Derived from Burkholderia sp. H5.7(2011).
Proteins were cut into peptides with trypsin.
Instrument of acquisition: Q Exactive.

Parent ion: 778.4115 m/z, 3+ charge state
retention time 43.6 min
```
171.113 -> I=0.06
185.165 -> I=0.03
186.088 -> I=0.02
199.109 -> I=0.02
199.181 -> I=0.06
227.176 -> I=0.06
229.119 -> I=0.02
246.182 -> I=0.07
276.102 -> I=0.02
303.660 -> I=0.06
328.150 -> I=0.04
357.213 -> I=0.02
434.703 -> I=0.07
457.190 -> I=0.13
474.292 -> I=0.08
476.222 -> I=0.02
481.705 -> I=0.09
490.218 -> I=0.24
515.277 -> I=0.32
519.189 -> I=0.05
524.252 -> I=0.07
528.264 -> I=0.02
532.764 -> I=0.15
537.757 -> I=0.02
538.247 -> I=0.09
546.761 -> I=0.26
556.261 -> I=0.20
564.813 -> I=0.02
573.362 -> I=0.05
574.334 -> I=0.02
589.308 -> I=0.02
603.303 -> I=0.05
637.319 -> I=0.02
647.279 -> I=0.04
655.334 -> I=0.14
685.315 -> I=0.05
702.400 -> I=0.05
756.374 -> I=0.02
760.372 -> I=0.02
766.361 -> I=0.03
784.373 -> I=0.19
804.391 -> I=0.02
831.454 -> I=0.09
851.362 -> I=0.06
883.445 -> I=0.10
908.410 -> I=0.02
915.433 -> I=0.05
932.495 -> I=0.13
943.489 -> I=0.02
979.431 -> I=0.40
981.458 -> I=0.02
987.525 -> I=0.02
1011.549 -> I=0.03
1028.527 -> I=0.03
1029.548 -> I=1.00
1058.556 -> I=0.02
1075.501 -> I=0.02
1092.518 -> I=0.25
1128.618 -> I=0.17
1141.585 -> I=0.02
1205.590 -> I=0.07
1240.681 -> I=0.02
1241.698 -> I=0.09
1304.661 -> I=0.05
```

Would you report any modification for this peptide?
Yes, this peptide has oxidation on M3.

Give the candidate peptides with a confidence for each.
AGM(+15.99)QDKFGQILVPTEEVVEVK
Conf.: 99%

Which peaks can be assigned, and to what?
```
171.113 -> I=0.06 int(PT-CO)
185.165 -> I=0.03 ?
186.088 -> I=0.02 int(GQ)
199.109 -> I=0.02 int(PT)
199.181 -> I=0.06 int(IL-CO)
227.176 -> I=0.06 int(IL)
229.119 -> I=0.02 int(EV)
246.182 -> I=0.07 y2
276.102 -> I=0.02 b3
303.660 -> I=0.06 ?
328.150 -> I=0.04 int(PTE)
357.213 -> I=0.02 y3-H2O
434.703 -> I=0.07 ?
457.190 -> I=0.13 int(PTEE)
474.292 -> I=0.08 y4
476.222 -> I=0.02 ?
481.705 -> I=0.09 b9-NH3²⁺
490.218 -> I=0.24 b9²⁺
515.277 -> I=0.32 y9²⁺
519.189 -> I=0.05 b5
524.252 -> I=0.07 ?
528.264 -> I=0.02 ?
532.764 -> I=0.15 ?
537.757 -> I=0.02 b10-H2O²⁺
538.247 -> I=0.09 b10-NH3²⁺
546.761 -> I=0.26 b10²⁺
556.261 -> I=0.20 int(PTEEV)
564.813 -> I=0.02 y10²⁺
573.362 -> I=0.05 y5
574.334 -> I=0.02 ?
589.308 -> I=0.02 ?
603.303 -> I=0.05 b11²⁺
637.319 -> I=0.02 ?
647.279 -> I=0.04 b6
655.334 -> I=0.14 int(PTEEVV)
685.315 -> I=0.05 ?
702.400 -> I=0.05 y6
756.374 -> I=0.02 ?
760.372 -> I=0.02 ?
766.361 -> I=0.03 ?
784.373 -> I=0.19 ?
804.391 -> I=0.02 ?
831.454 -> I=0.09 y7
851.362 -> I=0.06 b8
883.445 -> I=0.10 ?
908.410 -> I=0.02 ?
915.433 -> I=0.05 b9-CH4SO
932.495 -> I=0.13 y8
943.489 -> I=0.02 ?
979.431 -> I=0.40 b9
981.458 -> I=0.02 ?
987.525 -> I=0.02 ?
1011.549 -> I=0.03 y9-H2O
1028.527 -> I=0.03 ?
1029.548 -> I=1.00 y9
1058.556 -> I=0.02 ?
1075.501 -> I=0.02 b10-NH3
1092.518 -> I=0.25 b10
1128.618 -> I=0.17 y10
1141.585 -> I=0.02 ?
1205.590 -> I=0.07 b11
1240.681 -> I=0.02 ?
1241.698 -> I=0.09 y11
1304.661 -> I=0.05 b12
```

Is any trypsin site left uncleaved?
It contains 1, located after K6.

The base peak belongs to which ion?
m/z 1029.548: y9, the last 9 residues (PTEEVVEVK), charge 1+.